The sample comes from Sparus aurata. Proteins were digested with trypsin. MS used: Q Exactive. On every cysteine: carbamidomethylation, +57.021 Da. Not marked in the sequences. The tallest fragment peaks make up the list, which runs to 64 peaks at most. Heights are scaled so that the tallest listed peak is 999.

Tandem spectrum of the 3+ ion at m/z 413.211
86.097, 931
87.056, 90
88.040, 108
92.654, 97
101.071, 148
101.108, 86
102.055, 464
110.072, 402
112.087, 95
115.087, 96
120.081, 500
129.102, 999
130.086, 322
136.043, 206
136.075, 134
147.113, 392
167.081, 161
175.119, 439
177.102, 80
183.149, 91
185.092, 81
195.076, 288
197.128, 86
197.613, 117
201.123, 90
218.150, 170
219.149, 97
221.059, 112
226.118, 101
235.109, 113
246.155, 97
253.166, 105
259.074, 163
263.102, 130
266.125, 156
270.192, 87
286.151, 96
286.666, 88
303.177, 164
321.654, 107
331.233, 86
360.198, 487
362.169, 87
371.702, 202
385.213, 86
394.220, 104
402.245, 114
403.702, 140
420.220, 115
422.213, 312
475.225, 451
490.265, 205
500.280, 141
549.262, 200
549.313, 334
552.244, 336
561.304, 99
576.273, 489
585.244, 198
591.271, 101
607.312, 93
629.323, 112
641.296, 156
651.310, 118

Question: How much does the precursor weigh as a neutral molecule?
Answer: Computed: 1236.611 Da. Method: (m/z − 1.00728) × 3.

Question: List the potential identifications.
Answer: KVFDATTDNAR
Conf.: confident
Close rivals: nothing close

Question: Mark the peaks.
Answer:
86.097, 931 none
87.056, 90 N immonium
88.040, 108 D immonium
92.654, 97 none
101.071, 148 none
101.108, 86 a(1)
102.055, 464 none
110.072, 402 none
112.087, 95 R-NH3 immonium
115.087, 96 none
120.081, 500 F immonium
129.102, 999 none
130.086, 322 none
136.043, 206 none
136.075, 134 none
147.113, 392 none
167.081, 161 none
175.119, 439 y(1)
177.102, 80 none
183.149, 91 none
185.092, 81 none
195.076, 288 none
197.128, 86 none
197.613, 117 none
201.123, 90 none
218.150, 170 none
219.149, 97 none
221.059, 112 none
226.118, 101 none
235.109, 113 none
246.155, 97 y(2)
253.166, 105 none
259.074, 163 none
263.102, 130 none
266.125, 156 none
270.192, 87 none
286.151, 96 none
286.666, 88 none
303.177, 164 none
321.654, 107 none
331.233, 86 none
360.198, 487 y(3)
362.169, 87 internal VFD
371.702, 202 none
385.213, 86 none
394.220, 104 none
402.245, 114 none
403.702, 140 none
420.220, 115 none
422.213, 312 none
475.225, 451 y(4)
490.265, 205 b(4)
500.280, 141 none
549.262, 200 none
549.313, 334 none
552.244, 336 none
561.304, 99 b(5)
576.273, 489 y(5)
585.244, 198 none
591.271, 101 none
607.312, 93 none
629.323, 112 none
641.296, 156 none
651.310, 118 none

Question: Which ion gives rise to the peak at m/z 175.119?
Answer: m/z: 175.119 | Ion: y(1) | Description: the last residue (R), charge 1+

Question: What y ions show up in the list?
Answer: y1, y2, y3, y4 and y5.

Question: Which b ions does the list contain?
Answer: b4 and b5.

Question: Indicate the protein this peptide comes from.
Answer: Keratin 18a, tandem duplicate 1 (LOC115585319, A0A671U6B7), residues 140 to 150.